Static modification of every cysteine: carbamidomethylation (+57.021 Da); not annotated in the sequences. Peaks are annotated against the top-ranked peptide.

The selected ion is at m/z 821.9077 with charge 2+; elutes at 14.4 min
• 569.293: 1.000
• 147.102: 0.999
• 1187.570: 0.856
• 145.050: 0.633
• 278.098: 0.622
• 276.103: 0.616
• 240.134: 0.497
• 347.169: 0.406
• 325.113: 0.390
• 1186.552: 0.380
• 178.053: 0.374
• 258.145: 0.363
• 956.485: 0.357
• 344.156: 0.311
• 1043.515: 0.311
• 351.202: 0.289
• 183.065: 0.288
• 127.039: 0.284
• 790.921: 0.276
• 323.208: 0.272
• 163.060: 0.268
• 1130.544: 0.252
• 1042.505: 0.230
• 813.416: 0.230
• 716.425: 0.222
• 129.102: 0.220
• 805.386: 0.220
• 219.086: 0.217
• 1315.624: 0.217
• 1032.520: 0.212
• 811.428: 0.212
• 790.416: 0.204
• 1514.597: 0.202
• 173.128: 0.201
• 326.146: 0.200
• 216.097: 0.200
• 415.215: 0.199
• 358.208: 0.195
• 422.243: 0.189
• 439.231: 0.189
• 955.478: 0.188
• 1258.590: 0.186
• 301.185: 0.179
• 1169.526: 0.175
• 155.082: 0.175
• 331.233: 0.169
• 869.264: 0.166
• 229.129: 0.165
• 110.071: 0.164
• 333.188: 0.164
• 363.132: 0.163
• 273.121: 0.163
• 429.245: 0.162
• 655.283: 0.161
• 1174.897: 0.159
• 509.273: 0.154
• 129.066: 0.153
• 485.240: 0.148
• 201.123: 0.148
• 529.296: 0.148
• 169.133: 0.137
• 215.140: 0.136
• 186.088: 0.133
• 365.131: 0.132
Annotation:
173.128  a2
186.088  internal GAG
201.123  b2
216.097  internal SGA
240.134  b3-H2O
258.145  b3
351.202  internal PGPV
415.215  y4
439.231  b6-H2O
569.293  y6
811.428  y8
955.478  y10
1042.505  y11
1169.526  y13-NH3
1186.552  y13
Sequence: LSGAGAGSSGSNKPGPVAE
Chance of being right: 90%
Mods: none
Chemical formula: C67H111N21O27
Calculated monoisotopic mass: 1641.7958 Da
Precursor mass error: +3.1 ppm
Share of listed intensity explained: 25%
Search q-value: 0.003
Species: Chlamydomonas reinhardtii

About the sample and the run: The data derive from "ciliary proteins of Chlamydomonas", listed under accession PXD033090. The sample is from Chlamydomonas reinhardtii. Cilia isolated by pH shock deciliation and sucrose gradient; RIPA lysis, acetone precipitation, reduction/alkylation, trypsin digestion in SDC; nano-LC C18 (EASY-nLC1200) on Q Exactive HF-X, DDA top 20 HCD; label-free quantification. The sample: strain: 21gr (CC-1690, mt+); genotype: wild type; material: cilia. Proteins were digested with trypsin. The peptide ions were fragmented by HCD.